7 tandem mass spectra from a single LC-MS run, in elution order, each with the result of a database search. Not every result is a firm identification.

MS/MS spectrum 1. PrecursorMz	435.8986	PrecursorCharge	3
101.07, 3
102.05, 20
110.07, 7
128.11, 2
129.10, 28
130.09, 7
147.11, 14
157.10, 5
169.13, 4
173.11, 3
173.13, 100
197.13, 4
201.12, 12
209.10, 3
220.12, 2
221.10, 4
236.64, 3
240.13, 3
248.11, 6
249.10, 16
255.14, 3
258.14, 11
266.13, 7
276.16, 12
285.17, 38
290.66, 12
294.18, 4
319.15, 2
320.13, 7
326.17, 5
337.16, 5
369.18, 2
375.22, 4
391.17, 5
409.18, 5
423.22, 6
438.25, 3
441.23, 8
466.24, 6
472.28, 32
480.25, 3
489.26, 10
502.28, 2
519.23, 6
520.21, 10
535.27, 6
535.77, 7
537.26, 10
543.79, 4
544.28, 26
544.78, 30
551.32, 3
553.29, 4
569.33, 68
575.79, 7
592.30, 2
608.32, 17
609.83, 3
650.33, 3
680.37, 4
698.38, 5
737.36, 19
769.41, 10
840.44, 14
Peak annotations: 737.36 (y6); 369.18 (y6^2); 553.29 (y10^2); 609.83 (y11^2); 201.12 (b2); 472.28 (b5); 569.33 (b6); 544.28 (y10-H2O^2); 544.78 (y10-NH3^2); 551.32 (b6-H2O); 173.13 (a2)
Match: SITLGPGYDLNR
Confidence: 30%
Could also be: SIQKAIDTC[+57.0215]AAK, probability 10%; AM[+15.9949]HIREKEFK picked at isotope +1, probability 5%
Another sequence also explains some of the peaks.

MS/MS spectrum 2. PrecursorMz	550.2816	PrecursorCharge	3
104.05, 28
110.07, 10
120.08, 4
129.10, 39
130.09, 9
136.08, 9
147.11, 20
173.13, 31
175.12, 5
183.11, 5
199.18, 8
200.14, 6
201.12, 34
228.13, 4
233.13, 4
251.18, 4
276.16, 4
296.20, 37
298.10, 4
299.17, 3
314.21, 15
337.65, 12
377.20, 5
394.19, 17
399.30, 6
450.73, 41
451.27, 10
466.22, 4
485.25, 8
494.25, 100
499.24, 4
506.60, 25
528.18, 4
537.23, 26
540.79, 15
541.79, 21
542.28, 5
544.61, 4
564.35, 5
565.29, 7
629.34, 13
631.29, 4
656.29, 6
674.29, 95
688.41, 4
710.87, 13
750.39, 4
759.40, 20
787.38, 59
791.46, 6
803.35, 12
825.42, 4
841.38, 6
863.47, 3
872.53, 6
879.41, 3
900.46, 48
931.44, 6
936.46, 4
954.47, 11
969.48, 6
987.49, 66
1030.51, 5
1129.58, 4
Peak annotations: 175.12 (y1); 631.29 (y5); 803.35 (y7); 931.44 (y8); 466.22 (y8^2); 1030.51 (y9); 1129.58 (y10); 565.29 (y10^2); 629.34 (y11^2); 710.87 (y12^2); 759.40 (y13^2); 506.60 (y13^3); 750.39 (y13-H2O^2); 544.61 (precursor-NH3^3); 104.05 (imm M); 136.08 (imm Y)
Match: MPYKVVKGDNNMPR
Confidence: 90%
Chemical formula: C71H117N21O20S2 | Bonds covered: 9 of 13 | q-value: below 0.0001
Probably co-isolated: ISLIHC[+57.0215]TEK, 2+, precursor 550.79. Ions: 147.11 (y1); 201.12 (b2); 276.16 (y2); 314.21 (b3); 377.20 (y3); 537.23 (y4); 564.35 (b5); 674.29 (y5); 787.38 (y6); 825.42 (b7); 900.46 (y7); 954.47 (b8); 987.49 (y8)

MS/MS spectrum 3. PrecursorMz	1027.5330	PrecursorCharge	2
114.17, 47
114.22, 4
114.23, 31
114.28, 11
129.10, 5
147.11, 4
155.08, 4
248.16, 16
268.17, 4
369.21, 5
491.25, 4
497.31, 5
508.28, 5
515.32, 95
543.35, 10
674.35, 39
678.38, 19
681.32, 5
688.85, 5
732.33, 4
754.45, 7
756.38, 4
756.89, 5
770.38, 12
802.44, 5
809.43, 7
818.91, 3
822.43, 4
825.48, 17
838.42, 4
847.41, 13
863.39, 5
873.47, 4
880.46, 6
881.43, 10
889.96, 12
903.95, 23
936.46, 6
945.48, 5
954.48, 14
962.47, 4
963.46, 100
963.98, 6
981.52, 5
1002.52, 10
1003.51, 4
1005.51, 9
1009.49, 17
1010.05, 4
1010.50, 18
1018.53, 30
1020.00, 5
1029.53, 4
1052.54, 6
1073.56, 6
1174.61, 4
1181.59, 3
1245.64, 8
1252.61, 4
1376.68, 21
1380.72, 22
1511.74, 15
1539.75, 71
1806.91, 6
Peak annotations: 147.11 (y1); 248.16 (y2); 515.32 (y5); 678.38 (y6); 809.43 (y7); 880.46 (y8); 981.52 (y9); 1052.54 (y10); 1181.59 (y11); 1252.61 (y12); 1380.72 (y13); 674.35 (b6); 802.44 (b7); 873.47 (b8); 1002.52 (b9); 1073.56 (b10); 1174.61 (b11); 1245.64 (b12); 1376.68 (b13); 688.85 (b13^2); 1539.75 (b14); 770.38 (b14^2); 818.91 (b15^2); 847.41 (b16^2); 1806.91 (b17); 903.95 (b17^2); 954.48 (b18^2); 129.10 (y1-H2O); 497.31 (y5-H2O); 962.47 (y18-NH3^2); 945.48 (b18-H2O^2); 1511.74 (a14); 1018.53 (precursor-H2O^2); 155.08 (int(PG)); 268.17 (int(PGI)); 369.21 (int(PGIT))
Match: LRSTTDKAEATAMYPGITK
Confidence: 99%
Chemical formula: C88H148N24O30S | Bonds covered: 13 of 18 | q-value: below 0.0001

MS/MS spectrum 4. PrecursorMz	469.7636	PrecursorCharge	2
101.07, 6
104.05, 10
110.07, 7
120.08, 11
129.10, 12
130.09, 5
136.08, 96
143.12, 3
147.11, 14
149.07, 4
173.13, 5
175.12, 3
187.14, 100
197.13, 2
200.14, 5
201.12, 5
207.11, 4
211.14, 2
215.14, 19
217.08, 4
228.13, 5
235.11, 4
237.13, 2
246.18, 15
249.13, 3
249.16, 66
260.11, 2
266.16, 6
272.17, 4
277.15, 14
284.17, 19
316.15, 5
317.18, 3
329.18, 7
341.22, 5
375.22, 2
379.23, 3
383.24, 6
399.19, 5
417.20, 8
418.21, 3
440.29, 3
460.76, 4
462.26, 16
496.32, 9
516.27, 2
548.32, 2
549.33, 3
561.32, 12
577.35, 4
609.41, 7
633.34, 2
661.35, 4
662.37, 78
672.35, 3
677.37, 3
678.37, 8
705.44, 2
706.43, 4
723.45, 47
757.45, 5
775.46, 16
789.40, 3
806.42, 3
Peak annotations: 147.11 (y1); 246.18 (y2); 375.22 (y3); 462.26 (y4); 561.32 (y5); 662.37 (y6); 775.46 (y7); 277.15 (b2); 129.10 (y1-H2O); 130.09 (y1-NH3); 757.45 (y7-H2O); 379.23 (y7-H2O^2); 249.16 (a2); 460.76 (precursor-H2O^2); 173.13 (int(TV-CO)); 201.12 (int(TV)); 217.08 (int(SE)); 316.15 (int(VSE)); 417.20 (int(TVSE)); 136.08 (imm Y)
Match: YLTVSEVK
Confidence: 99%
Chemical formula: C43H71N9O14 | Bonds covered: 7 of 7 | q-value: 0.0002
Probably co-isolated: TINILVHK, 2+, precursor 469.29. Ions: 215.14 (b2); 284.17 (y2); 329.18 (b3); 383.24 (y3); 496.32 (y4); 609.41 (y5); 723.45 (y6)

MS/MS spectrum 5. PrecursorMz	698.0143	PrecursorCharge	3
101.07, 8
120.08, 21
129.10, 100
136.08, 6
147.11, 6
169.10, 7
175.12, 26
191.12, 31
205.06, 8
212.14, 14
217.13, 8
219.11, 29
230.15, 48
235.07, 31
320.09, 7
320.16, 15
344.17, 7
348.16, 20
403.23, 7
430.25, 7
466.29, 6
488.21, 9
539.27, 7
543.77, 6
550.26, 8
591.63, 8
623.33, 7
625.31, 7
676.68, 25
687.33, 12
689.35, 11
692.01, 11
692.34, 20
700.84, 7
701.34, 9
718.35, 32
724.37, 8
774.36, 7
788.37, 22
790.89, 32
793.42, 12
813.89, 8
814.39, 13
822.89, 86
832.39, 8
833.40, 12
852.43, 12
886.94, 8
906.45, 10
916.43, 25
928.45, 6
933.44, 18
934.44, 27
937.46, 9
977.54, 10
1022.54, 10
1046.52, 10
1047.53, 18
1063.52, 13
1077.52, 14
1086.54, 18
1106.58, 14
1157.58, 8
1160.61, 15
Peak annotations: 175.12 (y1); 403.23 (y3); 550.26 (y4); 687.33 (y5); 344.17 (y5^2); 788.37 (y6); 916.43 (y7); 1086.54 (y9); 543.77 (y9^2); 1157.58 (y10); 700.84 (y12^2); 774.36 (y13^2); 822.89 (y14^2); 886.94 (y15^2); 591.63 (y15^3); 937.46 (y16^2); 625.31 (y16^3); 219.11 (b2); 320.16 (b3); 1063.52 (b10); 623.33 (y5-CH4SO); 724.37 (y6-CH4SO); 852.43 (y7-CH4SO); 1022.54 (y9-CH4SO); 790.89 (y14-CH4SO^2); 813.89 (y14-H2O^2); 814.39 (y14-NH3^2); 430.25 (b4-H2O); 191.12 (a2); 676.68 (precursor-CH4SO^3); 692.01 (precursor-H2O^3); 692.34 (precursor-NH3^3); 212.14 (int(TK-H2O)); 230.15 (int(TK)); 488.21 (int(PFNE)); 101.07 (imm Q); 120.08 (imm F); 701.34 (y12^2+i)
Match: AFTKPFNEAGIQTHM[+15.9949]LDR
Confidence: 99%
Chemical formula: C92H142N26O28S | Bonds covered: 14 of 17 | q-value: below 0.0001
Probably co-isolated: SM[+15.9949]IITNPPYGER, 2+, precursor 697.34. Ions: 235.07 (b2); 348.16 (b3); 718.35 (y6); 832.39 (y7); 933.44 (y8); 1046.52 (y9)

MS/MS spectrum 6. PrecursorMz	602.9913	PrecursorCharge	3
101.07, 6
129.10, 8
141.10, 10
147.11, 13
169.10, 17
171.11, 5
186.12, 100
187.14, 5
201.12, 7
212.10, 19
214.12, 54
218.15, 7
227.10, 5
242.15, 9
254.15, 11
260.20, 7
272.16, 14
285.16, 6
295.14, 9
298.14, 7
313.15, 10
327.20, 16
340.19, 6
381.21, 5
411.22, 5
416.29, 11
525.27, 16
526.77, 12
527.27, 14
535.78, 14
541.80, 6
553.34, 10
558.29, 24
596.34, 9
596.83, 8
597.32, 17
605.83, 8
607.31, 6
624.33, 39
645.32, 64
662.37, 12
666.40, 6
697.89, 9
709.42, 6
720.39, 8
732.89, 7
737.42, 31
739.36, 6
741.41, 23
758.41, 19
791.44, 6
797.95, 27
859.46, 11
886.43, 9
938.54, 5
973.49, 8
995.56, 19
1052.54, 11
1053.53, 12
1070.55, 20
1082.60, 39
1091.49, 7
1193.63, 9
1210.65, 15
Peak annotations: 147.11 (y1); 218.15 (y2); 558.29 (y5); 645.32 (y6); 758.41 (y7); 859.46 (y8); 973.49 (y9); 1070.55 (y10); 535.78 (y10^2); 169.10 (b2); 298.14 (b3); 411.22 (b4); 525.27 (b5); 624.33 (b6); 737.42 (b7); 129.10 (y1-H2O); 201.12 (y2-NH3); 1052.54 (y10-H2O); 1053.53 (y10-NH3); 526.77 (y10-H2O^2); 527.27 (y10-NH3^2); 607.31 (b6-NH3); 720.39 (b7-NH3); 141.10 (a2); 596.34 (a6); 709.42 (a7); 597.32 (precursor-NH3^3); 212.10 (int(PN)); 227.10 (int(PE)); 295.14 (int(PNT-H2O)); 313.15 (int(PNT)); 340.19 (int(PEI))
Match: APEINVIPNTISPNEAK
Confidence: 99%
Chemical formula: C79H131N21O27 | Bonds covered: 13 of 16 | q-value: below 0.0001
Probably co-isolated: NVISALQSGGNTLHGVLK, 3+, precursor 603.34. Ions: 214.12 (b2); 260.20 (y2); 327.20 (b3); 416.29 (y4); 938.54 (y9); 995.56 (y10); 1082.60 (y11); 1210.65 (y12)

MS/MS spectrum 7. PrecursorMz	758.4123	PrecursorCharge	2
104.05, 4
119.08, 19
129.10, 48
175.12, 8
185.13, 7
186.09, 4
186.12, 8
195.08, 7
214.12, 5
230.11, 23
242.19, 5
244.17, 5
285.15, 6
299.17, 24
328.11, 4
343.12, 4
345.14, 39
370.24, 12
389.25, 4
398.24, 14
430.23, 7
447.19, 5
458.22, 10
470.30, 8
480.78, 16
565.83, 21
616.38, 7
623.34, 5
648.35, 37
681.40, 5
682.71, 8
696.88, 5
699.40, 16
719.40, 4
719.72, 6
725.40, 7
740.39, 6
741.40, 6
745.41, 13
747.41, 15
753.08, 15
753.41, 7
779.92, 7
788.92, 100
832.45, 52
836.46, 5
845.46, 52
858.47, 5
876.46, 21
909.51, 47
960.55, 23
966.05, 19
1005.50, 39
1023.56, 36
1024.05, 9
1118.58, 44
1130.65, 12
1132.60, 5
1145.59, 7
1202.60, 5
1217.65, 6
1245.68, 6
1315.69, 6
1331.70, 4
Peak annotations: 175.12 (y1); 648.35 (y5); 747.41 (y6); 876.46 (y7); 1005.50 (y8); 1118.58 (y9); 1217.65 (y10); 1331.70 (y11); 185.13 (b2); 299.17 (b3); 398.24 (b4); 623.34 (b6-NH3); 370.24 (a4); 285.15 (int(ANV))
Match: IANVLEEVPQTFR
Confidence: 99%
Chemical formula: C68H110N18O21 | Bonds covered: 8 of 12 | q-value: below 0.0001
Probably co-isolated: TQDIKLPSFDGLKSENIITR, 3+, precursor 759.08. Ions: 230.11 (b2); 345.14 (b3); 389.25 (y3); 458.22 (b4); 616.38 (y5); 699.40 (b6); 832.45 (y7); 960.55 (y8); 1130.65 (y10); 1202.60 (b11); 1245.68 (y11); 1315.69 (b12)

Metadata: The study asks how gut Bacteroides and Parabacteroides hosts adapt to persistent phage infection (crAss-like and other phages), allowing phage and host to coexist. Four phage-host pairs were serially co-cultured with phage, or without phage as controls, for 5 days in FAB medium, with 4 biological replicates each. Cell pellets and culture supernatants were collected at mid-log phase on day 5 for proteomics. Digest: trypsin. The measurements used Orbitrap Exploris 480 as the mass spectrometer and HCD for fragmentation.